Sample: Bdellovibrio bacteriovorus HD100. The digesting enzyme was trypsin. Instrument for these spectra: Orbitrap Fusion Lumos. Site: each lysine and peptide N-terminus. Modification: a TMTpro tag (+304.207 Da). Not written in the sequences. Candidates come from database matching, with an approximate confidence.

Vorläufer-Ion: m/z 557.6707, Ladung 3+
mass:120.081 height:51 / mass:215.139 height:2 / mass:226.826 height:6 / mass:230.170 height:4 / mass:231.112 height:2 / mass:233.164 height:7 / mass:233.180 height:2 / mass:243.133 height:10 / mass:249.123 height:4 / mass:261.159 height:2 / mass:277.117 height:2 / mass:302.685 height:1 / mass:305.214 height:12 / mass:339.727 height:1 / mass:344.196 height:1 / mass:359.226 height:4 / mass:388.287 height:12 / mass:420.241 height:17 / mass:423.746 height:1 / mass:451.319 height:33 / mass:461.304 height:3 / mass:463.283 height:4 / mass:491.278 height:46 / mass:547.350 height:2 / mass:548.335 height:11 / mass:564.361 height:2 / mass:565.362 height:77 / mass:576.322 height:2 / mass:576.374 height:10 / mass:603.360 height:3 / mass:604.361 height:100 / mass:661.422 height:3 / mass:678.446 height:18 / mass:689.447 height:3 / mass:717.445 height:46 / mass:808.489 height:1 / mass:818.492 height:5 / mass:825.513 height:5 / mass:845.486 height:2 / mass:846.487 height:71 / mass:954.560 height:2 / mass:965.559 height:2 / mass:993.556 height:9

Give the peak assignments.
451.319 y1 +K, 565.362 y2 +N, 678.446 y3 +L, 339.727 y3^2, 825.513 y4 +F, 954.560 y5 +E, 420.241 b1 +D, 491.278 b2 +A, 604.361 b3 +I, 717.445 b4 +L, 846.487 b5 +E, 993.556 b6 +F, 547.350 y2-H2O, 548.335 y2-NH3, 661.422 y3-NH3, 808.489 y4-NH3, 463.283 a2, 689.447 a4, 818.492 a5, 965.559 a6, 215.139 LE-CO internal, 233.164 FL-CO internal, 243.133 LE internal, 249.123 EF-CO internal, 261.159 FL internal, 277.117 EF internal, 120.081 imm. F, 305.214 intact tag

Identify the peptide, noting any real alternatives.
{"DAILEFLNK": "99%"}

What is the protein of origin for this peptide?
Thioredoxin (B9G79_06925, A0A1Z3N778), residues 98 to 106.

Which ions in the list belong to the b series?
b1, b2, b3, b4, b5 and b6.